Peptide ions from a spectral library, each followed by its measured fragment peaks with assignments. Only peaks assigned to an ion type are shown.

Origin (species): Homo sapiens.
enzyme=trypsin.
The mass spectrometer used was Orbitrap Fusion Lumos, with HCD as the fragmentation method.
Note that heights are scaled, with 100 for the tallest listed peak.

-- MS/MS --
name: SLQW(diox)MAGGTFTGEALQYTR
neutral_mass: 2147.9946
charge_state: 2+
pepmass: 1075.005
m/z,RelativeIntensity,Ion
120.08,7,imm(F)
136.08,7,imm(Y)
173.13,43,a2
175.12,21,y1
201.12,31,b2
242.15,12,LQ internal
276.17,12,y2
311.17,5,b3-H2O
329.18,25,b3
347.14,26,QW(diox) internal
350.12,18,W(diox)M internal
439.23,23,y3
478.18,7,QW(diox)M internal
547.25,6,b4
567.29,22,y4
678.29,5,b5
680.37,12,y5
751.41,30,y6
880.45,8,y7
937.48,39,y8
1038.52,35,y9
1185.59,37,y10
1286.64,23,y11
1343.66,32,y12
1382.67,8,y13-H2O
1383.67,10,y13-H2O M+1
1400.68,100,y13
1453.71,8,y14-H2O
1471.72,78,y14
1584.75,6,y15-H2O
1602.76,42,y15
1820.83,6,y16
Match probability: 0.90

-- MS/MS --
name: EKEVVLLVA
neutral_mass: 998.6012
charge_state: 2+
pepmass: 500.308
m/z,RelativeIntensity,Ion
189.12,84,y2
240.13,36,b2-H2O
258.14,17,b2
441.27,16,EVVL internal
468.25,24,b4-H2O
567.31,28,b5-H2O
585.32,44,b5
680.40,83,b6-H2O
698.41,98,b6
783.50,19,a7
793.48,60,b7-H2O
811.49,100,b7
Match probability: 0.98

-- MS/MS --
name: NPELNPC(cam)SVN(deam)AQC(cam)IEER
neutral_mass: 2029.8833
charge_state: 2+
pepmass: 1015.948
m/z,RelativeIntensity,Ion
175.12,11,y1
195.08,20,b2-NH3
199.11,5,PE-CO internal
212.10,45,b2
227.10,15,PE internal
258.09,7,PC(cam) internal
304.16,11,y2
313.15,7,a3
323.14,10,b3-H2O
324.12,25,b3-NH3
340.19,9,PEL internal
341.15,41,b3
345.12,5,PC(cam)S internal
426.23,6,a4
433.20,8,y3
436.22,5,b4-H2O
437.20,12,b4-NH3
454.23,26,b4
551.25,9,b5-NH3
568.27,12,b5
706.32,8,y5
732.32,9,y12++
834.38,9,y6
905.42,100,y7
1002.43,4,y8-H2O
1003.42,8,y8-NH3
1020.44,58,y8
1119.51,12,y9
1206.54,16,y10
1366.57,9,y11
1463.63,77,y12
1560.65,4,y13-NH3
1577.67,21,y13
1690.75,8,y14
Match probability: 0.99